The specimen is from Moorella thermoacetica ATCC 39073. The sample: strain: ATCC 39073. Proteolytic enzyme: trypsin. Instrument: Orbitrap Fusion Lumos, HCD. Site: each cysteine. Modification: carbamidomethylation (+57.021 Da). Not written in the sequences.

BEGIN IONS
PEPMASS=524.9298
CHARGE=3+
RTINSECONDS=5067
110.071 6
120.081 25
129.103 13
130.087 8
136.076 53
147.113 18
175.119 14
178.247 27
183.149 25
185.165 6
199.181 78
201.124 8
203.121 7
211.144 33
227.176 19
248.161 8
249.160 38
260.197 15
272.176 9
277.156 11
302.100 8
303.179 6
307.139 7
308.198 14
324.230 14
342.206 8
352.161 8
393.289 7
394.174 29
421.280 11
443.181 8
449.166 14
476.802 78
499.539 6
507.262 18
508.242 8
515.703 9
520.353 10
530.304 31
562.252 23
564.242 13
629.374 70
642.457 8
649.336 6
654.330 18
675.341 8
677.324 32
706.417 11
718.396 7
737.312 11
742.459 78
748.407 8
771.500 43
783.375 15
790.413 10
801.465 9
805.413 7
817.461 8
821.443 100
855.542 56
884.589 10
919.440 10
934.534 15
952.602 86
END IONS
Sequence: VDHPDILEFISCK (firm, 99%)
Monoisotopic mass: 1571.7654 Da | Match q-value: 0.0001 | Measured neutral mass: 1571.768 Da | Order not fixed by the main ion series: V1-H3, P4-D5
Annotation: 110.07 [imm. H], 120.08 [imm. F], 129.10 [y1-H2O], 130.09 [y1-NH3], 147.11 [y1], 307.14 [y2], 352.16 [b3], 394.17 [y3], 507.26 [y4], 564.24 [b5], 649.34 [a6], 654.33 [y5], 677.32 [b6], 783.38 [y6], 790.41 [b7], 919.44 [b8]